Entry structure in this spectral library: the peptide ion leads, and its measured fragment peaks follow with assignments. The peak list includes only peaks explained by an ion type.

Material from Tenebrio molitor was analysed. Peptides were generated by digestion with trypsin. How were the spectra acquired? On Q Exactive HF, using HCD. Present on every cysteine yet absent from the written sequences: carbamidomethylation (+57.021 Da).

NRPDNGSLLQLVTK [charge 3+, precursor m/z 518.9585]
129.102 100 y1-H2O
130.086 20 y1-NH3
147.113 32 y1
230.150 11 y2-H2O
248.160 47 y2
254.124 16 b2-NH3
271.150 25 b2
299.139 11 b5++
327.652 9 b6++
341.219 12 internal QLV
347.229 26 y3
355.233 36 internal LLQ
362.161 13 b7-H2O++
362.658 9 b7-NH3++
460.313 35 y4
483.230 33 b4
570.363 14 y5-H2O
571.345 32 y5-NH3
588.372 44 y5
597.269 12 b5
626.300 11 a6
654.295 39 b6
701.456 67 y6
713.335 16 a7
723.316 56 b7-H2O
741.328 58 b7
814.539 20 y7
826.414 18 a8
836.397 11 b8-H2O
837.385 12 b8-NH3
854.411 34 b8
ID confidence: 0.99

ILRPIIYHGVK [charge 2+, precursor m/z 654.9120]
110.072 18 imm(H)
129.102 100 y1-H2O
130.086 13 y1-NH3
136.076 24 imm(Y)
147.113 26 y1
199.181 5 a2
227.174 4 b2
246.181 4 y2
303.203 11 y3
383.276 4 b3
503.815 10 b8++
532.325 25 b9++
581.856 5 b10++
645.902 3 prec-H2O++
706.497 5 b6
841.560 3 a7
869.560 16 b7
926.547 5 y8
1006.631 6 b8
1063.635 3 b9
ID confidence: 0.99

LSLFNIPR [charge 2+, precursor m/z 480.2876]
112.087 5 imm(R-NH3)
120.081 50 imm(F)
158.093 5 y1-NH3
173.128 43 a2
175.119 21 y1
183.113 15 b2-H2O
183.149 41 internal IP-CO
200.139 35 internal NI-CO
201.124 34 b2
211.144 29 internal IP
228.135 9 internal NI
233.165 26 internal LF-CO
255.145 29 y2-NH3
261.160 11 internal LF
262.117 6 internal FN
272.172 35 y2
296.197 22 b3-H2O
315.173 4 y5-NH3++
368.228 2 y3-NH3
375.203 12 internal LFN
385.255 12 y3
462.234 3 internal SLFN
482.271 4 y4-NH3
499.299 69 y4
646.368 100 y5
759.451 59 y6
828.469 5 y7-H2O
846.484 73 y7
ID confidence: 0.99